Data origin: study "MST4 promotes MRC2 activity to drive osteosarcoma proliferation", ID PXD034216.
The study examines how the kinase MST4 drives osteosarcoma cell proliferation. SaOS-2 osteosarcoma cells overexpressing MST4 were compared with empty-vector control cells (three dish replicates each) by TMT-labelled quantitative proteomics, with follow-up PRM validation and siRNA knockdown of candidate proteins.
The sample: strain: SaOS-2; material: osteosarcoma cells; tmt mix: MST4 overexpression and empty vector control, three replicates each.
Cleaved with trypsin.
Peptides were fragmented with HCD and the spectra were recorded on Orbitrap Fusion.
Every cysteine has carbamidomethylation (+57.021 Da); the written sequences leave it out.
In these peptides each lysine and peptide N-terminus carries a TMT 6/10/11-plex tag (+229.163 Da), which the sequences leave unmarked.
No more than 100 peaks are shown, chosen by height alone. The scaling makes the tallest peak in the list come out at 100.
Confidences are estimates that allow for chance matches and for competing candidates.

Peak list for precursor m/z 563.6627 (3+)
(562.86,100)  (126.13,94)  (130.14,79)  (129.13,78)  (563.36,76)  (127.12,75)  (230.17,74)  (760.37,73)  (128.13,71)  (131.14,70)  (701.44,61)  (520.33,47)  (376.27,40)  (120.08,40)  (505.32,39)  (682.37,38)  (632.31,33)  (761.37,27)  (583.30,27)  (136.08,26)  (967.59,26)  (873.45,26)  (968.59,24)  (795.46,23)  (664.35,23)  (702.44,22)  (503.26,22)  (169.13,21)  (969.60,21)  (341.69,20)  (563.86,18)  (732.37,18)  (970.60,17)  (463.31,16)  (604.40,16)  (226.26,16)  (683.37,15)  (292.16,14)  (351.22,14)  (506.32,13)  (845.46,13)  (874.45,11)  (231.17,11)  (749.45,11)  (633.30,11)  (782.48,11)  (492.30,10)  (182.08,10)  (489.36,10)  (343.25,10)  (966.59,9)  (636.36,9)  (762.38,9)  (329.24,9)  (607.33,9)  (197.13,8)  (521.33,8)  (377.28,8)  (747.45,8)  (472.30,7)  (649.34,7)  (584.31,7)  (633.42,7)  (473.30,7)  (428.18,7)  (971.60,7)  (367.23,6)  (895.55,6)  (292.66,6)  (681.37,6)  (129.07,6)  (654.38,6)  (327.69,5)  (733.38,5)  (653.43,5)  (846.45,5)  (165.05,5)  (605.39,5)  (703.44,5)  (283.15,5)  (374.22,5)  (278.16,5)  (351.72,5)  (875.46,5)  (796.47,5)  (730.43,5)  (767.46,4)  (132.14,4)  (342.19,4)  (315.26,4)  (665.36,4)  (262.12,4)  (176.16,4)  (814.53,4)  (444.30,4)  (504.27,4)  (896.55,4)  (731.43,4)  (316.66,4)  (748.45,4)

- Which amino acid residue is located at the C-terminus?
  Lysine, K.

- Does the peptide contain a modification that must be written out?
  None.

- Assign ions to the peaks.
  376.27 (y1 +K), 463.31 (y2 +S), 520.33 (y3 +G), 633.42 (y4 +L), 747.45 (y5 +N), 367.23 (b1 +H), 583.30 (b3 +SE), 292.16 (b3^2), 682.37 (b4 +V), 341.69 (b4^2), 795.46 (b5 +L), 730.43 (y5-NH3), 283.15 (b3-H2O^2), 767.46 (a5), 120.08 (immonium F), 230.17 (tag ion), 126.13 (tag reporter), 127.12 (tag reporter), 128.13 (tag reporter), 129.13 (tag reporter), 130.14 (tag reporter), 131.14 (tag reporter), 132.14 (tag reporter isotope), 231.17 (tag ion isotope), 292.66 (b3^2 isotope), 342.19 (b4^2 isotope), 377.28 (y1 isotope), 521.33 (y3 isotope), 584.31 (b3 isotope), 683.37 (b4 isotope), 731.43 (y5-NH3 isotope), 748.45 (y5 isotope), 796.47 (b5 isotope)

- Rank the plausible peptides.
  HSEVLFNLGSK
Posterior probability: 0.99

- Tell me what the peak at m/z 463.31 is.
  Identity of m/z 463.31: y2 - the last 2 residues (SK), charge 1+.

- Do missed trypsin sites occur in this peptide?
  The peptide contains none.

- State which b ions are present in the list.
  b1, b3, b4 and b5.